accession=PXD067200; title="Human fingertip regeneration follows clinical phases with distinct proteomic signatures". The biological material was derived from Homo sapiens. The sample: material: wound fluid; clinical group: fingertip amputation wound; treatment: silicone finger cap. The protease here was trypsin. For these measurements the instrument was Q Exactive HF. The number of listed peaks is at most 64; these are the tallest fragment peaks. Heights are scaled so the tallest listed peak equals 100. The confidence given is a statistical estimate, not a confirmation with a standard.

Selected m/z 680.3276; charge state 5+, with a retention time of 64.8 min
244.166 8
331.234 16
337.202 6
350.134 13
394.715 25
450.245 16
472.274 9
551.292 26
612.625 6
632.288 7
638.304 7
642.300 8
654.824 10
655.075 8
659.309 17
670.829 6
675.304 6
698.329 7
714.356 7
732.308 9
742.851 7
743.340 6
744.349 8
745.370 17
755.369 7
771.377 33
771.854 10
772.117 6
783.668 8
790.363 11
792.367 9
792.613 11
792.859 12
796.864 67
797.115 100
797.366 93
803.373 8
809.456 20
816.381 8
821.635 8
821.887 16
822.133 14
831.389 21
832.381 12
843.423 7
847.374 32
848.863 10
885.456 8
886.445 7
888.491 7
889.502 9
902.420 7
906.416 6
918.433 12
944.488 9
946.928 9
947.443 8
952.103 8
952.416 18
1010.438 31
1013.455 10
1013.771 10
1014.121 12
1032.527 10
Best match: LVTDLTK[+42.0470]VHTEC[+57.0215]C[+57.0215]HGDLLEC[+57.0215]ADDRADLAK
Est. probability: 0.30
Neutral mass: 3396.602 Da
Labelled peaks: y7++ (394.72) | y15++ (831.39) | y13++ (745.37) | y3 (331.23) | b21+++ (832.38) | y20+++ (783.67) | y11++ (632.29) | b19+++ (755.37) | y6++ (337.20)